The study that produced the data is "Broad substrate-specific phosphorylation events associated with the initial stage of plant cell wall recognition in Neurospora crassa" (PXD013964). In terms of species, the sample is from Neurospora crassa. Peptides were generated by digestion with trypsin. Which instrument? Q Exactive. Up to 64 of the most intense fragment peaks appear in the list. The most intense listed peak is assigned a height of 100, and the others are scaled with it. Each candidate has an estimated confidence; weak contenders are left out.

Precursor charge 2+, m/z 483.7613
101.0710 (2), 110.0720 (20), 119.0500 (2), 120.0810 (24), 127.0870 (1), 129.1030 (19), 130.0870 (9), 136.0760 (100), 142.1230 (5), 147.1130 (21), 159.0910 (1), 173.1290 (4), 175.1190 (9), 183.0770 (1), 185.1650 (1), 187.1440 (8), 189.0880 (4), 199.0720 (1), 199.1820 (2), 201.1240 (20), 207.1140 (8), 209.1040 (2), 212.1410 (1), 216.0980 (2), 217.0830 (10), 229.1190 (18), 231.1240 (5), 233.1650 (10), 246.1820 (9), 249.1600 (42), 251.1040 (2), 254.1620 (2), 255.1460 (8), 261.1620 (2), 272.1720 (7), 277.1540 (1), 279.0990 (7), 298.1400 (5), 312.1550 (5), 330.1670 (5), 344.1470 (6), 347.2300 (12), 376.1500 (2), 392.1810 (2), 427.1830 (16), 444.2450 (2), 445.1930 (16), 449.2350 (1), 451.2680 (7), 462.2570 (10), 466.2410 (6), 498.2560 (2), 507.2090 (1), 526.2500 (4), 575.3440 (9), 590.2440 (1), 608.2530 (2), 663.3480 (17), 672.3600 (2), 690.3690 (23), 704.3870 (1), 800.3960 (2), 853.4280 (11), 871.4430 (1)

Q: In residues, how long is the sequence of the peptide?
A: A total of 8 residues.

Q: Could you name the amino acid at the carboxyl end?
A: Lysine, symbol K.

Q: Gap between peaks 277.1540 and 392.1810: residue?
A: The spacing of 115.0270 matches aspartate (D), whose residue mass is 115.0269.

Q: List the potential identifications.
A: LYDIDTVK
Confidence in the match: confident

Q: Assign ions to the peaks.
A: {"y(1)-H2O": 129.1030, "y(1)-NH3": 130.0870, "immonium Y": 136.0760, "y(1)": 147.1130, "int. TV-CO": 173.1290, "int. DT-CO": 189.0880, "int. DT-H2O": 199.0720, "int. TV": 201.1240, "int. DT": 217.0830, "int. DI": 229.1190, "y(2)": 246.1820, "a(2)": 249.1600, "int. YD-CO": 251.1040, "b(2)": 277.1540, "int. YD": 279.0990, "int. IDT-H2O": 312.1550, "int. IDT": 330.1670, "int. DID": 344.1470, "y(3)": 347.2300, "b(3)": 392.1810, "y(4)-H2O": 444.2450, "int. DIDT": 445.1930, "y(4)": 462.2570, "int. YDID": 507.2090, "y(5)": 575.3440, "y(6)-H2O": 672.3600, "y(6)": 690.3690, "y(7)": 853.4280}

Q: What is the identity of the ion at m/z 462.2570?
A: The peak at m/z 462.2570 is y(4): the last 4 residues (DTVK), charge 1+.

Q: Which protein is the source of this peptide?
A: 60S ribosomal protein L25 (NCU06226, Q7SBS9), residues 115 to 122.

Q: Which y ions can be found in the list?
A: y1, y2, y3, y4, y5, y6 and y7.

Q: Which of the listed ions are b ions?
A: b2 and b3.